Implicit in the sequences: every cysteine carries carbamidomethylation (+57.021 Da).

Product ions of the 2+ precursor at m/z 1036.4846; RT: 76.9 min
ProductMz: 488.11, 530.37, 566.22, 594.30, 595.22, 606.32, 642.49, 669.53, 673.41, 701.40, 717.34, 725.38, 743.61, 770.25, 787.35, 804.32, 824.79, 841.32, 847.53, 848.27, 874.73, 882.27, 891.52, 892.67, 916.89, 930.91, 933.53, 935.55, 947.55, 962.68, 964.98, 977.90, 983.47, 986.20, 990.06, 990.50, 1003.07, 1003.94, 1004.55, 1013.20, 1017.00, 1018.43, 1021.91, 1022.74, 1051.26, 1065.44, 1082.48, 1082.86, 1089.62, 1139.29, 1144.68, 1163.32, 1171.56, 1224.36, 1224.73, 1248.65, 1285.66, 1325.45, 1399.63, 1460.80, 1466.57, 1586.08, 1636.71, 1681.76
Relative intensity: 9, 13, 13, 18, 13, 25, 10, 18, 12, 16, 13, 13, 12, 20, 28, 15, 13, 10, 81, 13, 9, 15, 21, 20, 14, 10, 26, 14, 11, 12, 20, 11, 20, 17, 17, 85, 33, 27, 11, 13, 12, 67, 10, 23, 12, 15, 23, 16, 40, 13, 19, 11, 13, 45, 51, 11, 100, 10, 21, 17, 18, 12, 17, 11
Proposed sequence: SDGAAAAENPVVGPMVSTADGR (high)
Modified residues: none; Chemical formula: C84H138N26O33S; Monoisotopic mass: 2070.9640 Da; Precursor error: -4.5 ppm; Intensity explained: 34%; Bond coverage: 7 of 21; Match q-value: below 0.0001; From protein: Altered inheritance of mitochondria protein 24, mitochondrial (AB1Y20_005680, A0AB34J4T9)
Ions assigned: 606.32 is y6+, 933.53 is y9+, 990.50 is y10+, 1089.62 is y11+, 1285.66 is y13+, 1399.63 is y14+, 935.55 is y20++, 673.41 is b8+, 787.35 is b9+, 983.47 is b11+, 1082.48 is b12+, 1171.56 is y12-NH3+, 770.25 is b9-NH3+, 1065.44 is b12-NH3+, 1636.71 is b18-H2O+

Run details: The material is from Prymnesium parvum. Conditions of this sample: strain: 12B1; material: lyophilized cell pellet; extract: tryptic peptides (urea/SDS lysate). The peptides result from digestion with trypsin. Note that the data were acquired on Orbitrap Fusion with CID fragmentation. Fragment masses are of low resolution, good to about 0.5 m/z.